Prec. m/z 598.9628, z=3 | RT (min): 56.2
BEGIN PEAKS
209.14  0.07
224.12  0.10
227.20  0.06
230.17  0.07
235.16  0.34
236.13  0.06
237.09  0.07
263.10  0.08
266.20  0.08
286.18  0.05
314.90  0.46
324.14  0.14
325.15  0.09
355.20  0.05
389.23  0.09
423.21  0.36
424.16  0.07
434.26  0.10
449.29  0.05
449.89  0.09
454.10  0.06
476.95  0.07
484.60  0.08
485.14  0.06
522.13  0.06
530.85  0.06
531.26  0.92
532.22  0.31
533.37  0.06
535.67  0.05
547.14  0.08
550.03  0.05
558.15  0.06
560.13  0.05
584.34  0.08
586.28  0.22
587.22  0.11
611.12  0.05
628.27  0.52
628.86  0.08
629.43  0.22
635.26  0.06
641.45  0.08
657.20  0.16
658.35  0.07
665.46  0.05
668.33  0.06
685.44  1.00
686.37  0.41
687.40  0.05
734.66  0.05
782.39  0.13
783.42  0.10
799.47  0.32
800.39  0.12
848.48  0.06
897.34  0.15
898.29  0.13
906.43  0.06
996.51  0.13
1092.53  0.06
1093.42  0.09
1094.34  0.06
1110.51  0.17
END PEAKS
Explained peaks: y3 434.26, y4 531.26, y4(2+) 266.20, y5 628.27, y5(2+) 314.90, y7 799.47, b2 263.10, b4 586.28, b6 782.39, b7 897.34, b8 996.51, b10(2+) 584.34, y2-NH3 286.18, a2 235.16, y8(2+) or y12(3+) 449.89, y6 or b5 685.44, y10 or b9 1110.51, y4 iso1 532.22, b4 iso1 587.22, y7 iso1 800.39
Assignment: YVWHVPDVNGPPMQR
Confidence: 99%
Molecular formula: C82H119N23O21S | Calculated monoisotopic mass: 1793.8672 Da | Precursor error: -0.3 ppm | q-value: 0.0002 | Neutral mass: 1793.867 Da

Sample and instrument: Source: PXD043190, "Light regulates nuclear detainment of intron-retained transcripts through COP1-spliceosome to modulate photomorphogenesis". Species: Arabidopsis thaliana. The sample: genotype: DCS6 overexpression (YFP tag); treatment: immunoprecipitation bait DCS6 (YFP tag). Proteins were subjected to digestion with trypsin. Spectra were recorded on Orbitrap Fusion using HCD fragmentation. Fragment m/z values are accurate only to about 0.5.